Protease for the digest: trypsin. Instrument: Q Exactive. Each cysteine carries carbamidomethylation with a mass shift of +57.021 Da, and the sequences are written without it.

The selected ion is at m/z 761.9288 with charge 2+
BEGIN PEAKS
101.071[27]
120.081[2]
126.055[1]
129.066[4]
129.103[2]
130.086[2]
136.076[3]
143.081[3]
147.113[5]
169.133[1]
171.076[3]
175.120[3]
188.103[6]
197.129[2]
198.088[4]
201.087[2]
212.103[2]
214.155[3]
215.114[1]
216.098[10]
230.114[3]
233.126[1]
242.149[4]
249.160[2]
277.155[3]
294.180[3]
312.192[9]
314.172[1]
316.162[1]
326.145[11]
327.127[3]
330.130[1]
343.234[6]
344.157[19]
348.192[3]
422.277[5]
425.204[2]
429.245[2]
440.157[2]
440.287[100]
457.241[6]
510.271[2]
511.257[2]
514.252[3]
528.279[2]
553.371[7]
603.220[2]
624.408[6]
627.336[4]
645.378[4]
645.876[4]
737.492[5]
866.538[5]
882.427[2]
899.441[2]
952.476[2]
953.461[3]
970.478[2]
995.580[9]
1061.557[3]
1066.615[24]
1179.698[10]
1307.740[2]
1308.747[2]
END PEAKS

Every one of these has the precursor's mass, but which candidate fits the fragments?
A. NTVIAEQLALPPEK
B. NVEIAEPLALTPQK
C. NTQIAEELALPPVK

C, NTQIAEELALPPVK.

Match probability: 0.99
Annotated peaks:
  101.071 immonium Q
  129.103 y1-H2O
  130.086 y1-NH3
  147.113 y1
  169.133 internal PV-CO
  188.103 a2
  197.129 internal PV
  198.088 b2-H2O
  201.087 internal AE
  212.103 internal TQ-H2O
  214.155 internal QI-CO
  216.098 b2
  230.114 internal TQ
  242.149 internal QI
  294.180 internal PPV
  314.172 internal IAE
  316.162 a3
  326.145 b3-H2O
  327.127 b3-NH3
  330.130 internal AEE
  343.234 y3
  344.157 b3
  422.277 y4-H2O
  429.245 a4
  440.287 y4
  457.241 b4
  510.271 b5-H2O
  528.279 b5
  553.371 y5
  624.408 y6
  645.378 y12-H2O 2+
  645.876 y12-H2O 2+ isotope
  737.492 y7
  866.538 y8
  882.427 b8-NH3
  899.441 b8
  952.476 b9-H2O
  953.461 b9-NH3
  970.478 b9
  995.580 y9
  1066.615 y10
  1179.698 y11